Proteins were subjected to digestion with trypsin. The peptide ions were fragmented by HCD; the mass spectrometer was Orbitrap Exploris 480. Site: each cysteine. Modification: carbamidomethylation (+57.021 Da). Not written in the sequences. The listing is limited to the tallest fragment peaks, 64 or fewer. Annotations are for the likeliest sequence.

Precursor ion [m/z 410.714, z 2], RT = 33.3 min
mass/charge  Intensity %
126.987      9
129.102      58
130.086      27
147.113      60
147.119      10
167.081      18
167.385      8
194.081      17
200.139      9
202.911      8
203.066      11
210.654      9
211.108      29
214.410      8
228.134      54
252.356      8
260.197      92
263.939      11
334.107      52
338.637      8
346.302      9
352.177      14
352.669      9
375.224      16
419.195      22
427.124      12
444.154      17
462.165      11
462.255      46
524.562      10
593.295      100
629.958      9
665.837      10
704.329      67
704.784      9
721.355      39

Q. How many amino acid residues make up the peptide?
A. Peptide length = 7 residues.

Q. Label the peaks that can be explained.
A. y1 +K = 147.11, y2 +I = 260.20, y3 +D = 375.22, y4 +S = 462.26, y5 +M = 593.30, y6 +Q = 721.36, b2 +VQ = 228.13, y1-H2O = 129.10, y1-NH3 = 130.09, y6-NH3 = 704.33, y6-H2O^2 = 352.18, y6-NH3^2 = 352.67, b2-NH3 = 211.11, a2 = 200.14, internal SD = 203.07, internal MSD = 334.11, internal QMSD = 462.17

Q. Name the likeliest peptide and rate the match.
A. VQMSDIK
Probability correct: 0.99